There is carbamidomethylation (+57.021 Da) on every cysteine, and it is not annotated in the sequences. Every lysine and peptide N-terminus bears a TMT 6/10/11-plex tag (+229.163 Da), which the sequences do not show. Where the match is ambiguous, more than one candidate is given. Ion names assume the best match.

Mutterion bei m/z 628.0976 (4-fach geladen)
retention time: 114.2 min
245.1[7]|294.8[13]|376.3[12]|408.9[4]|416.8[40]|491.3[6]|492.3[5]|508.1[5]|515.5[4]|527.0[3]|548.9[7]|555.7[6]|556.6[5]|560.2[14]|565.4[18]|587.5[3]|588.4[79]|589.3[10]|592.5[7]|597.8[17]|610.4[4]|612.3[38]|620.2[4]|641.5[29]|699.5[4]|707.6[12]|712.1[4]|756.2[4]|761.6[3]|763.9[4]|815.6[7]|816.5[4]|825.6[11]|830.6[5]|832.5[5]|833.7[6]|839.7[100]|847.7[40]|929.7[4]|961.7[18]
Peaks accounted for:
- 294.8: y3^2
- 376.3: y1
- 416.8: y5^2
- 491.3: y2
- 515.5: b3
- 548.9: b8^2
- 560.2: b14^3
- 588.4: y3
- 589.3: y3 M+1
- 610.4: b4-H2O
- 641.5: b16^3
- 707.6: y11^2
- 761.6: b12^2
- 763.9: y12^2
- 839.7: b14^2
- 961.7: b16^2
Candidate sequences:
* SVVLMSHLGRPDGVPM[Oxidation]PDK [0.80]
* AVVLM[Oxidation]SHLGRPDGVPM[Oxidation]PDK [0.05]
The evidence is split between these peptides.
Neutral mass: 2508.361 Da

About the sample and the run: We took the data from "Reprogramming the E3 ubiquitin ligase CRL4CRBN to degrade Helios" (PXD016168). Organism of origin: Homo sapiens. Sample details: run type: fraction series; strain: Jurkat; material: cells; health: T-cell acute lymphoblastic leukemia cell line; time: 4 hours; tmt channels: vehicle (DMSO) x3, ALV1 1 µM, ALV2 1 µM; fraction: 24. The peptides come from proteins digested with trypsin. Spectra were acquired by CID fragmentation; the instrument was Orbitrap Fusion Lumos. MS2 resolution: low (0.5 m/z tolerance).